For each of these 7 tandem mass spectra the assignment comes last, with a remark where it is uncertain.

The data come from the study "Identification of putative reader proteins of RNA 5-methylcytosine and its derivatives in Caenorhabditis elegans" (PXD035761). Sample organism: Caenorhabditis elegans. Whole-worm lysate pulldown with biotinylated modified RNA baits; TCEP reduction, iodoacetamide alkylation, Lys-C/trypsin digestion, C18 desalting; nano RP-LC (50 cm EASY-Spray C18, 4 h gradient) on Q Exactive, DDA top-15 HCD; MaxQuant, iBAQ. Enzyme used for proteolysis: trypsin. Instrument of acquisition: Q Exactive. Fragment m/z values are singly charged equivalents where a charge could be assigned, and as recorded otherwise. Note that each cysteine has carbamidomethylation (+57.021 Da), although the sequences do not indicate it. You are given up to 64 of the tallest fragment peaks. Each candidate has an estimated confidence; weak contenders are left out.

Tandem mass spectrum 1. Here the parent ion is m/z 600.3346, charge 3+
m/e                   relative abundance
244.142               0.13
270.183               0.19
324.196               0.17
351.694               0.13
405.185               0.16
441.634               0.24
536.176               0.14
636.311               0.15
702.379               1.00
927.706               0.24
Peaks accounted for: {"b3": 270.183, "y6^2": 351.694, "y6": 702.379}
Top candidate: VLGGKLNFPNGITAQNR
How sure: 0.60
Not ruled out: something else (confidence 0.40)

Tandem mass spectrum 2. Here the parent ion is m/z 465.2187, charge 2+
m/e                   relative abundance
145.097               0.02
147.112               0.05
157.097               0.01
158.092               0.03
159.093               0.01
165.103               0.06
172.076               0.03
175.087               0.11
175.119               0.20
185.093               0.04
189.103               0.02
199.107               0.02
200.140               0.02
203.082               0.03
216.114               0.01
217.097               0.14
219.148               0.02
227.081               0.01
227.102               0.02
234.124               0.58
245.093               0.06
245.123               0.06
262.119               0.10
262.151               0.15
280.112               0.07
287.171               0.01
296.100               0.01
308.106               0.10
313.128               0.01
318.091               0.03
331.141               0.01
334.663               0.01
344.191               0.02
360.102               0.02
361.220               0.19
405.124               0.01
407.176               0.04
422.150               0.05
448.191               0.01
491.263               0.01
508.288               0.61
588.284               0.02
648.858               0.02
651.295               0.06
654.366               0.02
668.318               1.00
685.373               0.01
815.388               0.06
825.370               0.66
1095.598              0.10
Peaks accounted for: {"y1-NH3": 158.092, "y1": 175.119, "a2": 234.124, "b2-NH3": 245.093, "y2-NH3": 245.123, "b2": 262.119, "y2": 262.151, "int. FC-CO": 280.112, "int. FC": 308.106, "y5^2": 334.663, "y3-NH3": 344.191, "y3": 361.220, "b3-NH3": 405.124, "int. CFV": 407.176, "b3": 422.150, "y4-NH3": 491.263, "y4": 508.288, "y5-NH3": 651.295, "y5": 668.318, "y6": 815.388}
Top candidate: NFCFVSR
How sure: 0.99
Monoisotopic mass: 928.4225 Da
Protein: Extracellular serine/threonine protein kinase CeFam20 (famk-1, Q9XTW2)
Protein positions: 266-272
Species: Caenorhabditis elegans

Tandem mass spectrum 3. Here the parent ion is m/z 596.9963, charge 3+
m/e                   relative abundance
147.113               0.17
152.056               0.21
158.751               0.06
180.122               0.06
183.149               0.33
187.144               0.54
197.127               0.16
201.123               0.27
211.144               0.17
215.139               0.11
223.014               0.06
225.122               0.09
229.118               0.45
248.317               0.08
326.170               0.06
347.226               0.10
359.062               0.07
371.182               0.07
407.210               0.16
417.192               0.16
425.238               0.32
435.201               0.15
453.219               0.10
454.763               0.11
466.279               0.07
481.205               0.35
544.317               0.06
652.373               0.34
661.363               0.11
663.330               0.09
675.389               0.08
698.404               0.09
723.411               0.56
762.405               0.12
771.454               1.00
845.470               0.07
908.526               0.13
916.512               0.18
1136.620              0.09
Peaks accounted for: {"y1": 147.113, "a2": 201.123, "b2": 229.118, "int. DPL": 326.170, "y3": 347.226, "int. DPLV": 425.238, "y8^2": 454.763, "y13^2": 723.411, "y7": 771.454, "y8": 908.526, "y10": 1136.620}
Top candidate: LDDPLVDIHPVVESLK
How sure: 0.90
Monoisotopic mass: 1787.9669 Da
Protein: Sas10 C-terminal domain-containing protein (CELE_T01B7.5, Q22046)
Protein positions: 237-252
Species: Caenorhabditis elegans

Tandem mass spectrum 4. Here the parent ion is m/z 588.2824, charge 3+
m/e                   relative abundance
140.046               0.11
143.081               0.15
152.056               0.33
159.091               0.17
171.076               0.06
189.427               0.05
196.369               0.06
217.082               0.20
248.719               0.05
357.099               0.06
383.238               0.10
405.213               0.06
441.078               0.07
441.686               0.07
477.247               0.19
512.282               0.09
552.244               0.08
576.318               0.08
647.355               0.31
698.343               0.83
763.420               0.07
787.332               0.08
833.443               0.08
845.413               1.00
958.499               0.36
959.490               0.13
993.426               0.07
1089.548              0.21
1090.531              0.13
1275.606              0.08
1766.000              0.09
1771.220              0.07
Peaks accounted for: {"b2": 143.081, "int. TD": 217.082, "y3": 383.238, "y4": 512.282, "y6": 698.343, "b8-H2O": 787.332, "y7": 845.413, "y8": 958.499, "y9": 1089.548}
Top candidate: AATDESVMLFGEEHVK
How sure: 0.90
Monoisotopic mass: 1761.8244 Da
Protein: Splicing factor 45 (rbm-17, Q20966)
Protein positions: 96-111
Species: Caenorhabditis elegans

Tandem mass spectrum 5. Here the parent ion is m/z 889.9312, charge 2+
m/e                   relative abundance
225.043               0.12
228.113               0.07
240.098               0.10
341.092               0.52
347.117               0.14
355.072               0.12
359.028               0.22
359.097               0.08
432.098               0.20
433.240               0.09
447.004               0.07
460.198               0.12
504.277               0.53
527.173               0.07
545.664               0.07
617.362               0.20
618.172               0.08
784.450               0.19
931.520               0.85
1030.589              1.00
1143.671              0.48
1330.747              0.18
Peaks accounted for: {"int. CW": 347.117, "b3-H2O": 432.098, "y4": 433.240, "int. CWL": 460.198, "y5": 504.277, "y6": 617.362, "y9": 931.520, "y10": 1030.589, "y11": 1143.671}
Top candidate: ECCWLVSNIIAGTQK
How sure: 0.90
Monoisotopic mass: 1777.8491 Da
Protein: Importin subunit alpha-2 (ima-2, P91276)
Protein positions: 364-378
Species: Caenorhabditis elegans

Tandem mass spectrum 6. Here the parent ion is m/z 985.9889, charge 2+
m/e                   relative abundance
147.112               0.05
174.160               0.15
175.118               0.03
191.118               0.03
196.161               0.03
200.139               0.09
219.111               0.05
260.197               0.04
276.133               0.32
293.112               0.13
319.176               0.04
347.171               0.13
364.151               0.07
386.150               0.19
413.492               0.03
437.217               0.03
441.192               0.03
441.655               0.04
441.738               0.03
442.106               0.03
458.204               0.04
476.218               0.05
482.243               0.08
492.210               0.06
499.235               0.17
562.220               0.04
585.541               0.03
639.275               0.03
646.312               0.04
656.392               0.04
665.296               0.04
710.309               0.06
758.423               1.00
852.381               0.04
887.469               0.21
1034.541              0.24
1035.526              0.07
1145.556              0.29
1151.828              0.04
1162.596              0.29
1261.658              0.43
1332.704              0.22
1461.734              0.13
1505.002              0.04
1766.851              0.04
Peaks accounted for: {"y1": 147.112, "a2": 191.118, "b2": 219.111, "y2": 260.197, "b3": 276.133, "int. YE": 293.112, "a4": 319.176, "b4": 347.171, "int. AYE": 364.151, "int. PCQ": 386.150, "int. PCQL": 499.235, "b6": 639.275, "b7": 710.309, "y6": 758.423, "y7": 887.469, "y8": 1034.541, "y9-NH3": 1145.556, "y9": 1162.596, "y10": 1261.658, "y11": 1332.704, "y12": 1461.734}
Top candidate: FAGAYEAVQFEPCQLLK
How sure: 0.99
Monoisotopic mass: 1969.9608 Da
Protein: Trifunctional enzyme subunit alpha, mitochondrial (ech-1.2, Q9GYT0)
Protein positions: 754-770
Species: Caenorhabditis elegans

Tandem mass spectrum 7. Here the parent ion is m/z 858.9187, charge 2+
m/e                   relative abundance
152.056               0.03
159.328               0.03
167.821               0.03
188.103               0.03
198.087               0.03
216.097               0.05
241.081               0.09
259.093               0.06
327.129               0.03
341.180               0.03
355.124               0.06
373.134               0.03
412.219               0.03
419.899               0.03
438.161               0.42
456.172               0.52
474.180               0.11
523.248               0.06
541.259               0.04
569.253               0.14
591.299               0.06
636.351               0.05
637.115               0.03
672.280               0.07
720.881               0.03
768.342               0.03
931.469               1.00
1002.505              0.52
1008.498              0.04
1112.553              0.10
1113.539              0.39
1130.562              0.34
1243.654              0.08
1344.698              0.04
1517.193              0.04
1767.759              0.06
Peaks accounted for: {"int. NT-CO": 188.103, "int. NT-H2O": 198.087, "int. NT": 216.097, "b2-H2O": 241.081, "b2": 259.093, "int. APTA": 341.180, "b3-H2O": 355.124, "b3": 373.134, "b4-H2O": 456.172, "b4": 474.180, "b5-H2O": 569.253, "y5": 591.299, "b7-H2O": 768.342, "y9": 931.469, "y10": 1002.505, "y11-H2O": 1112.553, "y11-NH3": 1113.539, "y11": 1130.562, "y12": 1243.654, "y13": 1344.698}
Top candidate: EENTIQAPTAASEDLK
How sure: 0.90
Monoisotopic mass: 1715.8214 Da
Protein: Fanconi anemia group I protein (CELE_D2030.3, P90790)
Protein positions: 406-421
Species: Caenorhabditis elegans